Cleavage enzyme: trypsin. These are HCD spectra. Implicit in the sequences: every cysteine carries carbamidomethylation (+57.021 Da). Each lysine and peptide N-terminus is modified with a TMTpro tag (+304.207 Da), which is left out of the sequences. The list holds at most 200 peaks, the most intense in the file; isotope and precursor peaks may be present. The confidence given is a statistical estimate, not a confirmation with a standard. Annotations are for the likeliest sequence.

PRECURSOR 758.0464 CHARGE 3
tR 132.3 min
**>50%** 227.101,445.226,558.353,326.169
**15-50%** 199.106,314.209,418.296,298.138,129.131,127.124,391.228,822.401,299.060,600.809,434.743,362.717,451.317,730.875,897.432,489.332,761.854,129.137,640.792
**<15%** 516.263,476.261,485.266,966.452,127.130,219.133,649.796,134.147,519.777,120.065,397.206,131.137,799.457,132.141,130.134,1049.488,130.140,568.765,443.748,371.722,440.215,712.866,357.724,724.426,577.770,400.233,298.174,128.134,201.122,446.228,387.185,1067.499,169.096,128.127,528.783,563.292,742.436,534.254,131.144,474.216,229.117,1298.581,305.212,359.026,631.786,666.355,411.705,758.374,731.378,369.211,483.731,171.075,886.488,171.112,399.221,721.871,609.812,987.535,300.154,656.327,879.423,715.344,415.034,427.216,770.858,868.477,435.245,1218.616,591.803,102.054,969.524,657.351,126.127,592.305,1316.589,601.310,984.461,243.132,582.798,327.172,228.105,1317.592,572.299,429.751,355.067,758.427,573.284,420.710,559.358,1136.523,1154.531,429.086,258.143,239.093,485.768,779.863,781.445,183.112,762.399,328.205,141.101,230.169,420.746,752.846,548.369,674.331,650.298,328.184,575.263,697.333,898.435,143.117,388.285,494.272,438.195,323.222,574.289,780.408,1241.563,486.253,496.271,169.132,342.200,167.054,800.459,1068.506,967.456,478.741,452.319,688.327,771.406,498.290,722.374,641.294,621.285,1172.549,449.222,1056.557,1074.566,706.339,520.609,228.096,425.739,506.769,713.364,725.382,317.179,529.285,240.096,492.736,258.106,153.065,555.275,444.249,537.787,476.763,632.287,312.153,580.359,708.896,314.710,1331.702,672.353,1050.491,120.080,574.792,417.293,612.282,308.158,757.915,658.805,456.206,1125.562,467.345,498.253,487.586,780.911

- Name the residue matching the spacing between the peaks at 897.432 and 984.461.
  For a gap of 87.029, the match is serine (S), with residue mass 87.032.

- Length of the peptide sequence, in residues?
  A total of 20 residues.

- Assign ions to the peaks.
  102.054 (y1-H2O), 120.065 (y1), 126.127 (reporter ion), 127.124 (reporter ion), 127.130 (reporter ion), 128.127 (reporter ion), 128.134 (reporter ion), 129.131 (reporter ion), 129.137 (reporter ion), 130.134 (reporter ion), 130.140 (reporter ion), 131.137 (reporter ion), 131.144 (reporter ion), 132.141 (reporter ion), 134.147 (reporter ion), 201.122 (y2-H2O), 219.133 (y2), 258.143 (int. SGL), 298.138 (int. APE), 300.154 (int. GLE), 305.212 (cleaved tag), 308.158 (int. PEV-H2O), 326.169 (int. PEV), 327.172 (int. PEV isotope), 328.184 (int. EVV), 342.200 (int. LEV), 387.185 (int. SGLE), 397.206 (int. VAPE), 399.221 (int. GLEV), 418.296 (b1), 427.216 (y4-H2O), 445.226 (y4), 446.228 (y4 isotope), 489.332 (b2), 498.253 (y5-H2O), 516.263 (y5), 558.353 (b3-H3PO4), 559.358 (b3-H3PO4 isotope), 656.327 (b3), 725.382 (prec-H3PO4+++), 742.436 (b5-H3PO4), 799.457 (b6-H3PO4), 800.459 (b6-H3PO4 isotope), 822.401 (b5-H2O), 879.423 (b6-H2O), 886.488 (b7-H3PO4), 897.432 (b6), 898.435 (b6 isotope), 966.452 (b7-H2O), 967.456 (b7-H2O isotope), 984.461 (b7), 987.535 (b8-H3PO4), 1067.499 (b8-H2O), 1068.506 (b8-H2O isotope), 1074.566 (b9-H3PO4), 1154.531 (b9-H2O), 1172.549 (b9), 1218.616 (b11-H3PO4), 1241.563 (b10-H2O), 1298.581 (b11-H2O), 1316.589 (b11), 1317.592 (b11 isotope), 1331.702 (b12-H3PO4)

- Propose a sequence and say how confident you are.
  LAS[+79.9663]PSGSTSSGLEVVAPEVT, probability 0.99